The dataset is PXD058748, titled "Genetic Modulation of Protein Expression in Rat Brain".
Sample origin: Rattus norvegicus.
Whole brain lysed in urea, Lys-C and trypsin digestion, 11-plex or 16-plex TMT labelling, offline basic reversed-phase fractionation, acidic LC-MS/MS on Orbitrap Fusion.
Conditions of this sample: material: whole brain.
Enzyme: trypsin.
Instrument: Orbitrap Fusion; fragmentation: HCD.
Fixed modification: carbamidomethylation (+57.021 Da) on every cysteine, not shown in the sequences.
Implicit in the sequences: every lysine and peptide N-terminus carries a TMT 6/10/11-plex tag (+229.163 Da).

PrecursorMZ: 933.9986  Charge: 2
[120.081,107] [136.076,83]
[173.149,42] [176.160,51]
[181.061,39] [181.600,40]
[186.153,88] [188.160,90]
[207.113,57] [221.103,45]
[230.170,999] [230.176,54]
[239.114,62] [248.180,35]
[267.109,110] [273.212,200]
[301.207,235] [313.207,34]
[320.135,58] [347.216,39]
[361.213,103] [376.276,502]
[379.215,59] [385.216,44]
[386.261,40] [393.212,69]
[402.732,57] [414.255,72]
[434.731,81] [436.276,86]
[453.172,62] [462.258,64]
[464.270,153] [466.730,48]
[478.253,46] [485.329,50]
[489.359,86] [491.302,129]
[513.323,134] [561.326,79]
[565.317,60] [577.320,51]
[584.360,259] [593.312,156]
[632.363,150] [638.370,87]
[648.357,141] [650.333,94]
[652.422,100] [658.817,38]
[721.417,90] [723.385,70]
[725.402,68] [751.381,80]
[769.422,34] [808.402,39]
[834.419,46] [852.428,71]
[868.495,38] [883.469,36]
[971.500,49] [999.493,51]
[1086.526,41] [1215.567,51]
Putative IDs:
1. AYEGTTFSEYLK, probability 99%
PTMs: only the fixed ones
Chemical formula: C81[13C]8H133N15[15N]2O26
Explained intensity: 53%
Cleavages seen: 11 of 11
Source protein: Rab proteins geranylgeranyltransferase component A 1 (Chm, P37727)
Location: 311-322
Taxon: Rattus norvegicus
Observed mass: 1865.983 Da
Annotation: 376.28 y1; 489.36 y2; 652.42 y3; 868.50 y5; 301.21 b1; 464.27 b2; 593.31 b3; 650.33 b4; 751.38 b5; 852.43 b6; 999.49 b7; 1086.53 b8; 1215.57 b9; 834.42 b6-H2O; 273.21 a1; 436.28 a2; 565.32 a3; 723.39 a5; 971.50 a7; 120.08 F immonium; 136.08 Y immonium; 230.17 whole tag